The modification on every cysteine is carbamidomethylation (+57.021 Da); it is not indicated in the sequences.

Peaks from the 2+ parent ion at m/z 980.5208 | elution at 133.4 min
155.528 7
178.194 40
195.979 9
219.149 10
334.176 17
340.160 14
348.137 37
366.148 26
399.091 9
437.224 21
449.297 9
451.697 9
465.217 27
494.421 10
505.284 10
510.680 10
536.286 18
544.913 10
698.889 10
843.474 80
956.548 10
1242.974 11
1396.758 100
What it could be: {"MSFVVPNQTLPQLNIMK": "good"}
Modifications: none; Formula: C88H146N22O24S2; Calculated mass: 1959.0322 Da; Precursor mass error: -2.6 ppm; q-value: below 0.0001; Protein match: Inositol polyphosphate 5-phosphatase OCRL (OCRL, Q01968); Location: 397-413; Measured neutral mass: 1959.027 Da; Residues whose order the peaks leave open: M1-F3, P6-T9, P11-L13, N14-K17
Annotation: {"y12": 1396.758, "y7": 843.474, "b3-H2O": 348.137, "b4": 465.217, "b3": 366.148, "a4": 437.224, "int. SFV": 334.176, "int. PNQ": 340.160, "y8": 956.548, "y12²⁺": 698.889, "y4": 505.284}

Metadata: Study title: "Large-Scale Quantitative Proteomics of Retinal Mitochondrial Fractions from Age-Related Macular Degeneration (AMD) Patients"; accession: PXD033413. Sampled organism(s): Homo sapiens. The sample: material: retinal pigment epithelium, organelle-enriched fraction; clinical group: early AMD (Minnesota Grading System stage 2). Peptides were produced with trypsin as the protease. The instrument used was Orbitrap Fusion Lumos.